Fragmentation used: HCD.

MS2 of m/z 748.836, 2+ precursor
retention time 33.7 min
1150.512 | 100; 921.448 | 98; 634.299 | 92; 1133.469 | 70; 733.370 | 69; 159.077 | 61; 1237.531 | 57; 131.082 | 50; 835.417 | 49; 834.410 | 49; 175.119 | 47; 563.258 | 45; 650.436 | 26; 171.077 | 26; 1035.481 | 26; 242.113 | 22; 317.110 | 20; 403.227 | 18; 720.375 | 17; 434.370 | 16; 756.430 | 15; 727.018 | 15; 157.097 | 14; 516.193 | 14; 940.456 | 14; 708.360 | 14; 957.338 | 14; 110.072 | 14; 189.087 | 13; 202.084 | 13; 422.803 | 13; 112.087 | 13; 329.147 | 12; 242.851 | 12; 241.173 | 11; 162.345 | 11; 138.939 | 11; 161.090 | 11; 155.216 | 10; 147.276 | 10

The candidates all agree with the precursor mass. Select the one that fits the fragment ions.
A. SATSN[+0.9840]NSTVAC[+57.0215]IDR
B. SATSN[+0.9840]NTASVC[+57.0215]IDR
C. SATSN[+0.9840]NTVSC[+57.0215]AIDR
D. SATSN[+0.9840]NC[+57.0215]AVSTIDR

It is A, SATSN[+0.9840]NSTVAC[+57.0215]IDR. The matched b and y ions number 11 for A, 8 for B, 8 for C and 7 for D.

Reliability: 98%
Peak annotations: 175.119 [y1] | 403.227 [y3] | 563.258 [y4] | 634.299 [y5] | 733.370 [y6] | 834.410 [y7] | 921.448 [y8] | 1035.481 [y9] | 1150.512 [y10] | 1237.531 [y11] | 159.077 [b2] | 1133.469 [y10-17] | 242.113 [b3-18] | 329.147 [b4-18] | 131.082 [a2] | 161.090 [int. TS-28] | 171.077 [int. TS-18] | 189.087 [int. TS] | 202.084 [int. NS] | 317.110 [int. SN[+0.9840]N] | 112.087 [R-17 immonium] | 835.417 [y7 13C]